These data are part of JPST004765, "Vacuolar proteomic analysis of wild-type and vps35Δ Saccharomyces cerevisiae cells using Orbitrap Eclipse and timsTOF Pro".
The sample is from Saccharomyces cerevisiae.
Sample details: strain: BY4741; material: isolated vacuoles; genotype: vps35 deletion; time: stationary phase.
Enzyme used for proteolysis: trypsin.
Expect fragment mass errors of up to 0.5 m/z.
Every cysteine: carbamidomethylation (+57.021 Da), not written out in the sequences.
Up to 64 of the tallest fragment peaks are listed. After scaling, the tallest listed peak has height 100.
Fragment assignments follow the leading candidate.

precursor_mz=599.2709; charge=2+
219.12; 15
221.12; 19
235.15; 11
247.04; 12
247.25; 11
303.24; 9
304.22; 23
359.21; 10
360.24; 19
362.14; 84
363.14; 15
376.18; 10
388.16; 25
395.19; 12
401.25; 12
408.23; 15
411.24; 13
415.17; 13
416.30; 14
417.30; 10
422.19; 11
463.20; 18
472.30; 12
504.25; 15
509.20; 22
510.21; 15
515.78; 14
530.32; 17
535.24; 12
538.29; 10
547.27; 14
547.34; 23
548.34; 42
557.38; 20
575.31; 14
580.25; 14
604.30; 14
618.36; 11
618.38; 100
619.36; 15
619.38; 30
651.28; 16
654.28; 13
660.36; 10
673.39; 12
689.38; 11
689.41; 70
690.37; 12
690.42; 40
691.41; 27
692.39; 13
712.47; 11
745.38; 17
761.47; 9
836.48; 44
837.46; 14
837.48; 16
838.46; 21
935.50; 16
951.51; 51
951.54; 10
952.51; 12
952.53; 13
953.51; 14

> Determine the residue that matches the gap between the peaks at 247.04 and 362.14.
The match is aspartate (D): gap 115.10, residue mass 115.03.

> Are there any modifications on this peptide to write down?
The answer is no.

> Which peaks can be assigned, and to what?
  303.24 y2 +QR
  416.30 y3 +L
  547.34 y4 +M
  618.38 y5 +A
  689.41 y6 +A
  836.48 y7 +F
  951.51 y8 +D
  247.04 b2 +DM
  362.14 b3 +D
  509.20 b4 +F
  580.25 b5 +A
  651.28 b6 +A
  530.32 y4-17
  219.12 a2
  363.14 b3+i
  619.36 y5+i
  690.37 y6+i
  837.46 y7+i

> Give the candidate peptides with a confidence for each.
DMDFAAMLQR, almost certain

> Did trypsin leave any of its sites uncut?
Zero.